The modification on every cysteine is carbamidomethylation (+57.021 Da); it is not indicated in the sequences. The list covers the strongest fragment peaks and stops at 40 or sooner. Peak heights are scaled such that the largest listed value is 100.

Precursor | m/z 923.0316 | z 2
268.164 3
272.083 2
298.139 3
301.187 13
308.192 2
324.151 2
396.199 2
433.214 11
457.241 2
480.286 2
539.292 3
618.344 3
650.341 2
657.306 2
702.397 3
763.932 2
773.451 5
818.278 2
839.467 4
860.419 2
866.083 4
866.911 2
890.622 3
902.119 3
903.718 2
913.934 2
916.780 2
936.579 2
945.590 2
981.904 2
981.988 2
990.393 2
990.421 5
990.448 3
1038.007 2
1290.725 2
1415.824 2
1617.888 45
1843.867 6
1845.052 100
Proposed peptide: KVPPEALASIPQIAEPGK
Confidence: 60%
Other possibilities: something else, probability 40%
Neutral mass: 1844.049 Da
Peak identities:
precursor	1845.052
y16	1617.888
y3	301.187
y8	839.467
int(PEA)	298.139
b15-H2O²⁺	763.932
b3-NH3	308.192
b14	1415.824

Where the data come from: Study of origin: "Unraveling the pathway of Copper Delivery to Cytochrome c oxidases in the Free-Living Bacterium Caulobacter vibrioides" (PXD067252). The material is from Caulobacter vibrioides NA1000. Experimental condition: strain: NA1000; material: whole cells. Digestion: trypsin. Spectra were acquired on timsTOF Pro.